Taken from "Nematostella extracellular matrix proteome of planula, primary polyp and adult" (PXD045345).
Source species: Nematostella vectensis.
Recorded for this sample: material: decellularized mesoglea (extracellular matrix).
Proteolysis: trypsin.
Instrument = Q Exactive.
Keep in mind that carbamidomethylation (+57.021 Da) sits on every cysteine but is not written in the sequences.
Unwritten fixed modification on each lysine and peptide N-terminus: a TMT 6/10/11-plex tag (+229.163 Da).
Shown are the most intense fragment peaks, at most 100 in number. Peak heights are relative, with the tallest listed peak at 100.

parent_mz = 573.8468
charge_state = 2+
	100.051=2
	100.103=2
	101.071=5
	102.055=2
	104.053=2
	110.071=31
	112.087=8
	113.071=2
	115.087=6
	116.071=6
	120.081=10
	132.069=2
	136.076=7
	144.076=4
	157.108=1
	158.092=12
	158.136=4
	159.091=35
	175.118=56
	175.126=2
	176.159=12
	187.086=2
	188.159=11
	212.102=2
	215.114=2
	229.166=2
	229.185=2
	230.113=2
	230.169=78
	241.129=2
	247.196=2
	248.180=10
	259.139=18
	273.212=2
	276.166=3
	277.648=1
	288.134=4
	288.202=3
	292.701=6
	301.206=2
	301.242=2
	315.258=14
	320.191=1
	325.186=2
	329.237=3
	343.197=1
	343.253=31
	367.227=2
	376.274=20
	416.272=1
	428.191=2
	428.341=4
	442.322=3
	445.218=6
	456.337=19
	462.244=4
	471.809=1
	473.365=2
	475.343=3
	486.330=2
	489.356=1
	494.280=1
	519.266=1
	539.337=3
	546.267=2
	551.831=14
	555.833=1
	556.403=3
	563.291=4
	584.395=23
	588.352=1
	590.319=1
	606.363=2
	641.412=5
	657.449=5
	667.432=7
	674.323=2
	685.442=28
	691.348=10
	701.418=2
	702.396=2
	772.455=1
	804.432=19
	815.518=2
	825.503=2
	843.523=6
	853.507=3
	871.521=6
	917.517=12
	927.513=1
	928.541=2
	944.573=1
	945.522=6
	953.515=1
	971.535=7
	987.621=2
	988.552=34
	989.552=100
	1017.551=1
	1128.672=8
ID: LIQTWTR (99%)
Calculated monoisotopic mass: 1145.6760 Da
Error: +2.7 ppm
Explained intensity: 51%
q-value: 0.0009
From protein: Myosin motor domain-containing protein (NEMVEDRAFT_v1g112613, A7SBQ9)
Observed mass: 1145.679 Da
Order not fixed by the main ion series: none
Peaks accounted for: 101.071 -> immonium Q, 112.087 -> immonium R-17, 157.108 -> y1-18, 158.092 -> y1-17, 159.091 -> immonium W, 175.118 -> y1, 230.169 -> cleaved tag, 259.139 -> y2-17, 276.166 -> y2, 315.258 -> a1, 325.186 -> int IQT-18, 343.197 -> int IQT, 343.253 -> b1, 428.341 -> a2, 445.218 -> y3-17, 456.337 -> b2, 462.244 -> y3, 546.267 -> y4-17, 556.403 -> a3, 563.291 -> y4, 584.395 -> b3, 657.449 -> a4, 667.432 -> b4-18, 674.323 -> y5-17, 685.442 -> b4, 691.348 -> y5, 804.432 -> y6, 843.523 -> a5, 853.507 -> b5-18, 871.521 -> b5